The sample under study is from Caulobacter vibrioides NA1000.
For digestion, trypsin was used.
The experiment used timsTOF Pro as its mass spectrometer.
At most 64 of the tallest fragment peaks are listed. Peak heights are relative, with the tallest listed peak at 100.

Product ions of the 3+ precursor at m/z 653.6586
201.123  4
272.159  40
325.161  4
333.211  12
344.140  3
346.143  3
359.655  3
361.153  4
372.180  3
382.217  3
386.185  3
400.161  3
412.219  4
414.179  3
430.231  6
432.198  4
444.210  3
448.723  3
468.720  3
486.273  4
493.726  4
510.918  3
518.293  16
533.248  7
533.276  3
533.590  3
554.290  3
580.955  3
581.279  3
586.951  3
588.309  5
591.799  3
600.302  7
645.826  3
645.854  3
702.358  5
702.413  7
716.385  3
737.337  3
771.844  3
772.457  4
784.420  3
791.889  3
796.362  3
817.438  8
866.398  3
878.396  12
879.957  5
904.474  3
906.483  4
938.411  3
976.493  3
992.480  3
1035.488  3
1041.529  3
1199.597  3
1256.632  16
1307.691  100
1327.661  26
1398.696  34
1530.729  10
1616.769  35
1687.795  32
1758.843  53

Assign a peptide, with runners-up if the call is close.
SLAASMAAGASHSDAIGQVSK (firm, 99%)

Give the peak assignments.
201.12 b2 | 272.16 b3 | 333.21 y3 | 361.15 internal-AASM | 412.22 b5-H2O | 430.23 b5 | 518.29 y5 | 586.95 y19³⁺ | 591.80 y12-NH3²⁺ | 600.30 y12²⁺ | 702.41 y7 | 817.44 y8 | 904.47 y9 | 1041.53 y10 | 1199.60 y12 | 1256.63 y13 | 1327.66 y14 | 1398.70 y15 | 1616.77 y17 | 1687.80 y18 | 1758.84 y19